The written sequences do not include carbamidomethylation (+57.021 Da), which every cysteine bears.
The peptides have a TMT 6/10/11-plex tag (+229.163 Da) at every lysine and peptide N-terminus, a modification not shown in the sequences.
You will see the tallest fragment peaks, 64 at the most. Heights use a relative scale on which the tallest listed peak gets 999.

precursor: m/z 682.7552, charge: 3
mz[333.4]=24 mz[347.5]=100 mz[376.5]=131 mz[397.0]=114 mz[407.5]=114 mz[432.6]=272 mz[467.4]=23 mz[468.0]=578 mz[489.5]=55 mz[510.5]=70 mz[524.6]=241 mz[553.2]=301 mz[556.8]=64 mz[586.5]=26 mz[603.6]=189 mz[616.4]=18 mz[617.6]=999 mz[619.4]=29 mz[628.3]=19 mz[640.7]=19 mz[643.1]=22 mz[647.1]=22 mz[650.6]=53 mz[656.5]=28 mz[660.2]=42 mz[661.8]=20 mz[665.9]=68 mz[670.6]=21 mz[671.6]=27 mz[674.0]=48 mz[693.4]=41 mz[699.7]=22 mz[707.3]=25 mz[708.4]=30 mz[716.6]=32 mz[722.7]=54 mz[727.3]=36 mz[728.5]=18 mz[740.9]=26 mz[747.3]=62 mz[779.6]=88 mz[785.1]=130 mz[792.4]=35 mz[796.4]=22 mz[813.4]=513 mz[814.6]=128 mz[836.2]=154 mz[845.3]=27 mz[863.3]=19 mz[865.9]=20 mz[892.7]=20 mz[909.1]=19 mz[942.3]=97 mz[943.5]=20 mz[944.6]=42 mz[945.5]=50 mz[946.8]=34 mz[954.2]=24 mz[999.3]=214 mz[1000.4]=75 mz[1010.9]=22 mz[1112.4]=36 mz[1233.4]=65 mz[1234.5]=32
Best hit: GIVGHVAALGEPLNIK
Confidence: secure, 99%
PTMs: only the fixed ones
Formula: C88[13C]8H162N22[15N]2O24
Calculated monoisotopic mass: 2045.2403 Da
Matched intensity: 77%
Cleavages seen: 11 of 15
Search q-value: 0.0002
Species: Homo sapiens
Neutral mass: 2045.244 Da
Stretches of unproven order: G1-H5
Explained peaks:
ion	m/z
b5^2	347.5
y1	376.5
b6^2	397.0
y5^2	407.5
b7^2	432.6
b8^2	468.0
y2	489.5
b9^2	524.6
b10^2	553.2
y8^2	556.8
y3-NH3	586.5
y3	603.6
b11^2	617.6
b12^2	665.9
b5	693.4
y4	716.6
b13^2	722.7
b14^2	779.6
b6	792.4
y5	813.4
y5 M+1	814.6
b15^2	836.2
y7	999.3
y7 M+1	1000.4

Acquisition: Taxonomy: Homo sapiens. Recorded for this sample: run type: fraction series; material: hiPSC-derived pancreatic endocrine cells and adult pancreatic islets (mixed in TMT pool); extract: basic pH reversed-phase peptide fraction. The digesting enzyme was trypsin. Precursors were fragmented using CID; instrument: Orbitrap Fusion. The fragment scans are low resolution (about ±0.5 m/z).